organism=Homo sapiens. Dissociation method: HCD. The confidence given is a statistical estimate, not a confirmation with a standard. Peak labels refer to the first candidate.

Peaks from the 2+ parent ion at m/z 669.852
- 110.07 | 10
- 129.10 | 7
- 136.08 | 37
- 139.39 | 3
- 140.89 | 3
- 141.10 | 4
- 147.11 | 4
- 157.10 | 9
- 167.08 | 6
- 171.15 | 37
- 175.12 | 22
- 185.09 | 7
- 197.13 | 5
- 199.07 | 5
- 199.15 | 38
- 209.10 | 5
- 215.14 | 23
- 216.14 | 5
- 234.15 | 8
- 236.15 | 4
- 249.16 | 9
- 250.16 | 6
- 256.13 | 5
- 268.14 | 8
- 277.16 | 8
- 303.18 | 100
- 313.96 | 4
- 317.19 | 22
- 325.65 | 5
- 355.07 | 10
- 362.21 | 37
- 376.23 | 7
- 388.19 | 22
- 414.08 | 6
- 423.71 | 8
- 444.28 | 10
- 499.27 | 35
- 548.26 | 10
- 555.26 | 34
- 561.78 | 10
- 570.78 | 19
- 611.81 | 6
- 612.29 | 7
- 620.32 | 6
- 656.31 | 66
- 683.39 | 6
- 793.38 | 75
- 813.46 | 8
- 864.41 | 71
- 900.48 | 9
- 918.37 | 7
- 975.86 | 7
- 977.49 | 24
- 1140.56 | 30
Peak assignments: y1 (175.12), y3 (303.18), y5 (555.26), y6 (656.31), y7 (793.38), y8 (864.41), y9 (977.49), y10 (1140.56), y10++ (570.78), y11++ (620.32), b2 (199.15), b3 (362.21), b6 (683.39), y7-H2O++ (388.19), y8-H2O++ (423.71), y10-H2O++ (561.78), y11-NH3++ (611.81), a2 (171.15), internal-AH (209.10), internal-YL-CO (249.16), internal-YL (277.16), internal-VYL (376.23), H immonium (110.07), Y immonium (136.08)
Call: VVYLAHTHDGAR (prob. 0.99)
Modified residues: none; Chemical formula: C59H91N19O17; Protein's organism: Homo sapiens; Measured neutral mass: 1337.689 Da